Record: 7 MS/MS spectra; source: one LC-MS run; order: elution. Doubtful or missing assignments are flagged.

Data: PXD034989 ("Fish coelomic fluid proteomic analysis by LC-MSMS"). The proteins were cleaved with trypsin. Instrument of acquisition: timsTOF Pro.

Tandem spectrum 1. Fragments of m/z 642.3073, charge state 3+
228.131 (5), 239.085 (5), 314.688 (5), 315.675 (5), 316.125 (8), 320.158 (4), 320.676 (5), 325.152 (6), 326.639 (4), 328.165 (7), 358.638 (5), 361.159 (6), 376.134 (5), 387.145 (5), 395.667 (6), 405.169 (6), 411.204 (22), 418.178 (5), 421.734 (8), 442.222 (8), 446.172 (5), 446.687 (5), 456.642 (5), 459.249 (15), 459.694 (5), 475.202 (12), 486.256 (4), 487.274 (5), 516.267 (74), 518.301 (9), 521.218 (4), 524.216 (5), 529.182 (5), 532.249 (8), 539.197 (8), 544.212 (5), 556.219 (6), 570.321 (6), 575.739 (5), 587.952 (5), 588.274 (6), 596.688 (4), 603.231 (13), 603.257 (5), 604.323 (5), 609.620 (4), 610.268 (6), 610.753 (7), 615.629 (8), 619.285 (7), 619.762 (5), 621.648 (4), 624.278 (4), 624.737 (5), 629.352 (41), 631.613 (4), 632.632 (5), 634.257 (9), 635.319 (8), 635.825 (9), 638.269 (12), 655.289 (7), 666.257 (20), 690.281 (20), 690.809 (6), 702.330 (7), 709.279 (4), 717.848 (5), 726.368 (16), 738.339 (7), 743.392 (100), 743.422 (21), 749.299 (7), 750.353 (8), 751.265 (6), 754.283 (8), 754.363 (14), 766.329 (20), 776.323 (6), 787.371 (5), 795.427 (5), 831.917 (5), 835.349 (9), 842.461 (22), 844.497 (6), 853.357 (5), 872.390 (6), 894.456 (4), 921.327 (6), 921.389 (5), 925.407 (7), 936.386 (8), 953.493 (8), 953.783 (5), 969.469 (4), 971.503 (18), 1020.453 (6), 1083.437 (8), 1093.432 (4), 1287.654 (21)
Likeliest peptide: VPMM[+15.9949]YQSTEVNIGHFR
Confidence: low
Competing matches: VPM[+15.9949]MYQSTEVNIGHFR (low)
Fragment annotation under the best match: 459.249 = y3+, 516.267 = y4+, 629.352 = y5+, 743.392 = y6+, 842.461 = y7+, 421.734 = y7++, 971.503 = y8+, 486.256 = y8++, 1287.654 = y11+, 328.165 = b3+, 475.202 = b4+, 638.269 = b5+, 766.329 = b6+, 853.357 = b7+, 1083.437 = b9+, 442.222 = y3-NH3+, 726.368 = y6-NH3+, 953.493 = y8-H2O+, 635.319 = y11-H2O++, 411.204 = b4-CH4SO+, 702.330 = b6-CH4SO+, 749.299 = b6-NH3+, 835.349 = b7-H2O+, 936.386 = b8-H2O+, 610.268 = a5+, 376.134 = int. PMM[+15.9949], 539.197 = int. PMM[+15.9949]Y, 754.283 = int. PMM[+15.9949]YQS, 635.825 = y11-H2O++ isotope

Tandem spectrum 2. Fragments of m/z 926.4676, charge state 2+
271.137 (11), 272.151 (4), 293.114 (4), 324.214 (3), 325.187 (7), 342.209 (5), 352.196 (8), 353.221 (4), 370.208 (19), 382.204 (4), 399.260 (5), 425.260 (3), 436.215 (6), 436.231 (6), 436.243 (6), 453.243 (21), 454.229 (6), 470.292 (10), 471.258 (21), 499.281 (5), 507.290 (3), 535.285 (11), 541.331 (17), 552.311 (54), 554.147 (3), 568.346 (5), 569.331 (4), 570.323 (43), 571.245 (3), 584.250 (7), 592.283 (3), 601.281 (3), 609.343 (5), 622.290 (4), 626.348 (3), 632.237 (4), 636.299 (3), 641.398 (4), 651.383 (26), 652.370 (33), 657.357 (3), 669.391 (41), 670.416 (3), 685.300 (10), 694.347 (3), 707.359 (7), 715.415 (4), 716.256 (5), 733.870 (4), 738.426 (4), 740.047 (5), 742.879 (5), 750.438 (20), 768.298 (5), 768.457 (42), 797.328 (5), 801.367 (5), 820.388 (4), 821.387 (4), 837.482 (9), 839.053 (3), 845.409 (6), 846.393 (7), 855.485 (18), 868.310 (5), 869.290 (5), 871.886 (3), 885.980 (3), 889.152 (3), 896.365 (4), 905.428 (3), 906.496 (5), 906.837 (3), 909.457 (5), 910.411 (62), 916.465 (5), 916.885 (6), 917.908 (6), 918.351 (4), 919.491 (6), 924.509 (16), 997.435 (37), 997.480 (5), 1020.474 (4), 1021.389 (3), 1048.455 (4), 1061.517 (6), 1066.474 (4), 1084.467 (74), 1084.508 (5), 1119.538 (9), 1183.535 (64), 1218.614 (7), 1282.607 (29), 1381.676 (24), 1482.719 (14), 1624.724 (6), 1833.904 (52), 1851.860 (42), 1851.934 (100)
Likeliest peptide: QAAVTVVVSSPQTFDM[+15.9949]R
Confidence: high
Competing matches: none in contention
Modifications: oxidation on M16; Formula: C79H130N22O27S
Fragment annotation: 584.250 = y4+, 685.300 = y5+, 910.411 = y7+, 997.435 = y8+, 1084.467 = y9+, 1183.535 = y10+, 592.283 = y10++, 1282.607 = y11+, 1381.676 = y12+, 1482.719 = y13+, 271.137 = b3+, 370.208 = b4+, 471.258 = b5+, 570.323 = b6+, 669.391 = b7+, 768.457 = b8+, 855.485 = b9+, 1020.474 = y9-CH4SO+, 1066.474 = y9-H2O+, 1119.538 = y10-CH4SO+, 1218.614 = y11-CH4SO+, 352.196 = b4-H2O+, 453.243 = b5-H2O+, 454.229 = b5-NH3+, 552.311 = b6-H2O+, 651.383 = b7-H2O+, 652.370 = b7-NH3+, 750.438 = b8-H2O+, 837.482 = b9-H2O+, 924.509 = b10-H2O+, 641.398 = a7+, 1851.934 = parent+, 399.260 = int. VTVV

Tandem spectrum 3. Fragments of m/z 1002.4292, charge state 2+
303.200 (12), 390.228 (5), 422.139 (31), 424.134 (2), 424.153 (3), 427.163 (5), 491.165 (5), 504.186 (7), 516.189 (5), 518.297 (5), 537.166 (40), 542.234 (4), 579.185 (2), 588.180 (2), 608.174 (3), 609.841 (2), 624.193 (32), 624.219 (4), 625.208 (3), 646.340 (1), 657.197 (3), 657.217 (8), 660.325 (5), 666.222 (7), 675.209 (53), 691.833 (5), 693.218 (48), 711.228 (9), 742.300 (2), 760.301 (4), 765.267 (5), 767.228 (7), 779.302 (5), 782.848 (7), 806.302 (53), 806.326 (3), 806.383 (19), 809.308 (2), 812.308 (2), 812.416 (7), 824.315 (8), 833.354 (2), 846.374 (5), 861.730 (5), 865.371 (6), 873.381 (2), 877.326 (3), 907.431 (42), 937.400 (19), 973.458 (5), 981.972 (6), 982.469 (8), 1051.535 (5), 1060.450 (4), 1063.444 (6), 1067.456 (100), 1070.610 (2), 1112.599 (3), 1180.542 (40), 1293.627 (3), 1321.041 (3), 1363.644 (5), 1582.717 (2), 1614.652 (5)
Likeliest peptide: [-17.0265]-QYM[+15.9949]DSSLIC[+57.0215]TC[+57.0215]QGASGVK
Confidence: high
Competing matches: none in contention
Modifications: cyclisation to pyroglutamate on the N-terminus, oxidation on M3, carbamidomethylation on C9 and carbamidomethylation on C11; Formula: C81H130N22O31S3
Fragment annotation: 303.200 = y3+, 390.228 = y4+, 518.297 = y6+, 646.340 = y7+, 806.383 = y8+, 907.431 = y9+, 1067.456 = y10+, 1180.542 = y11+, 1293.627 = y12+, 1582.717 = y15+, 865.371 = y16++, 422.139 = b3+, 537.166 = b4+, 624.193 = b5+, 711.228 = b6+, 824.315 = b7+, 937.400 = b8+, 1614.652 = b14+, 1363.644 = y13-NH3+, 782.848 = y15-H2O++, 693.218 = b6-H2O+, 806.302 = b7-H2O+

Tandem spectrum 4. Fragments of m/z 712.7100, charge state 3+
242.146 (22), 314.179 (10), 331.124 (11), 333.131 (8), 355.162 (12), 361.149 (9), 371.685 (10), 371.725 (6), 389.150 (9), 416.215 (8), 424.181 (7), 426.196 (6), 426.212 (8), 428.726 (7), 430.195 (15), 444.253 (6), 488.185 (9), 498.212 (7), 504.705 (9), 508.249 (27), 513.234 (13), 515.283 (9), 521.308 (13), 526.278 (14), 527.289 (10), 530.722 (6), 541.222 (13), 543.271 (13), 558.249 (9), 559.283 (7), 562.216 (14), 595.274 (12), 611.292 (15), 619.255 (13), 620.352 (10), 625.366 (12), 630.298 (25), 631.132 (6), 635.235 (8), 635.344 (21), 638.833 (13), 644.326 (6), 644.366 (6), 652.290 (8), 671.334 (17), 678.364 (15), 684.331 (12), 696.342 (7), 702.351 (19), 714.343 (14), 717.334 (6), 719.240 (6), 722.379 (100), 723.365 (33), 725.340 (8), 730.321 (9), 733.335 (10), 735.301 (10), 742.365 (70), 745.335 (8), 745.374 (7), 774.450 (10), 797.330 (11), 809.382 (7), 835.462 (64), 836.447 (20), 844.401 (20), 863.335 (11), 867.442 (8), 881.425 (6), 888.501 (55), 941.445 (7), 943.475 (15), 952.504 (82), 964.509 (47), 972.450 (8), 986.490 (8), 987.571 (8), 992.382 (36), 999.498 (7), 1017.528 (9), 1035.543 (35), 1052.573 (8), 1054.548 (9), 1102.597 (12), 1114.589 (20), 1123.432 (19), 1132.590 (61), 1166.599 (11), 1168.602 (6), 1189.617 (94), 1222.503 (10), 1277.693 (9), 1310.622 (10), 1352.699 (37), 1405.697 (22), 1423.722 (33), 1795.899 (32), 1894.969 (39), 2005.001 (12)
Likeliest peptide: IQVSQDISVDVPLPHSM[+15.9949]VR
Confidence: fairly high
Competing matches: none in contention
Modifications: oxidation on M17; Formula: C92H154N26O30S
Fragment annotation: 508.249 = y4+, 742.365 = y6+, 371.685 = y6++, 952.504 = y8+, 1166.599 = y10+, 1352.699 = y12+, 1795.899 = y16+, 1894.969 = y17+, 242.146 = b2+, 671.334 = b6+, 444.253 = y4-CH4SO+, 678.364 = y6-CH4SO+, 725.340 = y6-NH3+, 888.501 = y8-CH4SO+, 987.571 = y9-CH4SO+, 1102.597 = y10-CH4SO+, 2005.001 = y18-H2O+, 331.124 = int. SQD, 430.195 = int. VSQD

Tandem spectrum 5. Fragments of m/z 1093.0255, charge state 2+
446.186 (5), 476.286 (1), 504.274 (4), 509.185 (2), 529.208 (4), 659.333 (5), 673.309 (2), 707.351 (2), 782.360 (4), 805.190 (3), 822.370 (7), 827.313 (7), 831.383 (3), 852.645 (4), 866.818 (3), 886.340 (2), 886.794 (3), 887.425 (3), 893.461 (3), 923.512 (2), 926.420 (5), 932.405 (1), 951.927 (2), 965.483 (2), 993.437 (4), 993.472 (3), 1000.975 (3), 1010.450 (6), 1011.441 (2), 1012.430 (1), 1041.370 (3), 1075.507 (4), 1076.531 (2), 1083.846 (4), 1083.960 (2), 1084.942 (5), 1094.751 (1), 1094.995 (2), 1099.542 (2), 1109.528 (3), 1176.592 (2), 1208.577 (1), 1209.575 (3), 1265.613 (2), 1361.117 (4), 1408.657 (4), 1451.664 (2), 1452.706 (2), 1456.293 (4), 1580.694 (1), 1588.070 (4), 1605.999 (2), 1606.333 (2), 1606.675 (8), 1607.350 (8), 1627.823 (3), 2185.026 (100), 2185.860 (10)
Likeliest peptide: GILGYTEDQVVSTDFNGDVR
Confidence: fairly high
Competing matches: none in contention
Modifications: none; Formula: C94H145N25O35
Fragment annotation: 707.351 = y6+, 822.370 = y7+, 1010.450 = y9+, 1109.528 = y10+, 1208.577 = y11+, 1451.664 = y13+, 1580.694 = y14+, 504.274 = b5+, 1076.531 = b10+, 993.437 = y9-NH3+, 782.360 = y14-NH3++, 831.383 = b8-H2O+, 476.286 = a5+, 2185.026 = parent+

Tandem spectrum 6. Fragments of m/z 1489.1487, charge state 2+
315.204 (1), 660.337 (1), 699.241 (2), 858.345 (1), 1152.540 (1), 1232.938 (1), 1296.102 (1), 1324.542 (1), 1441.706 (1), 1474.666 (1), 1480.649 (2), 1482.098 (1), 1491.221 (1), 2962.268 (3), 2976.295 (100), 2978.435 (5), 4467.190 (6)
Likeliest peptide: VIILNNWEM[+15.9949]C[+57.0215]ANM[+15.9949]FGTFEDTEDPAK
Confidence: low
Competing matches: none in contention
Fragment annotation: 315.204 = y3+, 1474.666 = b12+, 1480.649 = parent-NH3++

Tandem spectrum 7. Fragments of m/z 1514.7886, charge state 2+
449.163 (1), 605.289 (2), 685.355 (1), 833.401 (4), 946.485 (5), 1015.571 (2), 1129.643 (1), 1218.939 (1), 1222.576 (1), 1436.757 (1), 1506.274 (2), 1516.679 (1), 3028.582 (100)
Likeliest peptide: AYADALEVIPSTLAENAGLNPISTVTELR
Confidence: low
Competing matches: none in contention
Fragment annotation: 1015.571 = y9+, 605.289 = b6+, 833.401 = b8+, 946.485 = b9+, 1506.274 = parent-NH3++, 3028.582 = parent+